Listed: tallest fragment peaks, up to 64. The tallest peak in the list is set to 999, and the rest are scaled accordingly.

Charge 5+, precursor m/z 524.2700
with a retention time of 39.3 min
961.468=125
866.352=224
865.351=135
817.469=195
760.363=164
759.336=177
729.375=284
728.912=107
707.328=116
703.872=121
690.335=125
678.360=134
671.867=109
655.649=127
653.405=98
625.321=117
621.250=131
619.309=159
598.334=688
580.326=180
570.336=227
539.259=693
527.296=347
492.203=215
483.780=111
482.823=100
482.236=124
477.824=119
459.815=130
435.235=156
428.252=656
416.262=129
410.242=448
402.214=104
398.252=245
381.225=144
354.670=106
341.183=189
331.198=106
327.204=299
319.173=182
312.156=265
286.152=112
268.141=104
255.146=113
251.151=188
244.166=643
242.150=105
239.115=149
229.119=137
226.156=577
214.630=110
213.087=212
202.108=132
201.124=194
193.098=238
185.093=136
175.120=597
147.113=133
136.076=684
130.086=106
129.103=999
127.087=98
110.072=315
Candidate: ERLQAMMTHLHM[Oxidation]RPSEPKPSPK - 95%
PTMs: oxidation on M12
Precursor mass error: +1.9 ppm
Protein match: Forkhead box protein P2 (FOXP2, O15409)
Observed mass: 2616.314 Da
Annotation:
  147.113 y1
  244.166 y2
  331.198 y3
  428.252 y4
  214.630 y4^2
  653.405 y6
  327.204 y6^2
  703.872 y12^2
  286.152 b2
  527.296 b4
  598.334 b5
  729.375 b6
  961.468 b8
  655.649 b16^3
  129.103 y1-H2O
  130.086 y1-NH3
  226.156 y2-H2O
  410.242 y4-H2O
  671.867 y12-CH4SO^2
  268.141 b2-H2O
  381.225 b3-H2O
  255.146 b4-H2O^2
  580.326 b5-H2O
  570.336 a5
  398.252 int RLQ
  110.072 immonium H

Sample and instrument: The material is from Homo sapiens. The digesting enzyme was trypsin. Acquired with HCD fragmentation.